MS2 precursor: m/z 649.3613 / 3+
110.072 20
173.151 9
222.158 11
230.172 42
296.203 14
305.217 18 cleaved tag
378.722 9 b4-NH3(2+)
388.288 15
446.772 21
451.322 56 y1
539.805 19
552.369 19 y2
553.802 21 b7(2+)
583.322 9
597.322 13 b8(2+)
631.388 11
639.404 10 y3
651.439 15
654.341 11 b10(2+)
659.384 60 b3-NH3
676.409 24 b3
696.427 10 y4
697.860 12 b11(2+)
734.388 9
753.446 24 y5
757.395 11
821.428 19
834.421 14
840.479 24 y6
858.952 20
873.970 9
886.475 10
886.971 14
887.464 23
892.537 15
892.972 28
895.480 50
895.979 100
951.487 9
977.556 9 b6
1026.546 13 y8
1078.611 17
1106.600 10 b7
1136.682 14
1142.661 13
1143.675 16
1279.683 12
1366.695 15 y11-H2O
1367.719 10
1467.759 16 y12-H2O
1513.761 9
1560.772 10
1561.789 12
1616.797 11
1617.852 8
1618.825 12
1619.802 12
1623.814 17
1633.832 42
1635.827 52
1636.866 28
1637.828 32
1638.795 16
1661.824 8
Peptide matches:
1. (+304.21)-RTNPFGESGGSTK(+304.21) | near certain
Modifications: a TMTpro tag on the N-terminus and a TMTpro tag on K13
Precursor mass error: +5.5 ppm
Intensity explained: 30%
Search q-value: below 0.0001
From protein: DCC-interacting protein 13-alpha (Appl1, Q8K3H0)
Position in protein: 477-489

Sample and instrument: The sample was sourced from Mus musculus. The sample: material: medial prefrontal cortex. Digestion was done with trypsin. Acquisition instrument: Orbitrap Fusion Lumos.